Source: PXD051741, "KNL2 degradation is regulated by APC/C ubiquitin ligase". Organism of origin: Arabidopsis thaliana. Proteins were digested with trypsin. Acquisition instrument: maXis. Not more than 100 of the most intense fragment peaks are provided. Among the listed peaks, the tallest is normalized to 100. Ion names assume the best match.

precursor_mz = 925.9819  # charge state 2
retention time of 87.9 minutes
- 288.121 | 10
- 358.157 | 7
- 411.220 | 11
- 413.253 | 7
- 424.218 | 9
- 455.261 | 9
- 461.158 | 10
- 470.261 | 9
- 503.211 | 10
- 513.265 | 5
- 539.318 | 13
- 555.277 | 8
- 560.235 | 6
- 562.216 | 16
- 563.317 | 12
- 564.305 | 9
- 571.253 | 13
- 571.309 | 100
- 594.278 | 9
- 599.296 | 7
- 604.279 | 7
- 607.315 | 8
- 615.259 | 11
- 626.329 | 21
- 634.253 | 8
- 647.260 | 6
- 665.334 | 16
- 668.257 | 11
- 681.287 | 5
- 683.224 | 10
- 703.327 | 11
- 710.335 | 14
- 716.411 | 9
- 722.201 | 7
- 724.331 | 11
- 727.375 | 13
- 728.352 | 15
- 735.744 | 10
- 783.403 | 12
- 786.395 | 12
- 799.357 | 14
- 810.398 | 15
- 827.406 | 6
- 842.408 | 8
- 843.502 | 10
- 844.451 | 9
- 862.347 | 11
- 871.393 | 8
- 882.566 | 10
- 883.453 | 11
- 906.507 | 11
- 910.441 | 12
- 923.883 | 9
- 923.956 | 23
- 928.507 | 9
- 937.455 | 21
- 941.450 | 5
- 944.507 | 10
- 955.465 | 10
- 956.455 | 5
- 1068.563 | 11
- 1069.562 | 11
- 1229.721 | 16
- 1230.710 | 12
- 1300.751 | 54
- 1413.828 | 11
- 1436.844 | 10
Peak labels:
563.32: y5
615.26: b5
710.34: b6-18
728.35: b6
783.40: y7
810.40: b7-17
827.41: b7
937.46: b8-18
955.47: b8
1068.56: b9
1069.56: b9 13C
Proposed peptide: QEIDEIVQIGYLNGLF [fairly confident]
Modified residues: none
Monoisotopic mass: 1849.9462 Da
Precursor mass error: +1.7 ppm
Matched intensity: 17%
Backbone bonds with an ion: 6 of 15
Neutral mass: 1849.949 Da
Residues whose order the peaks leave open: Q1-E5, G10-Y11, L12-F16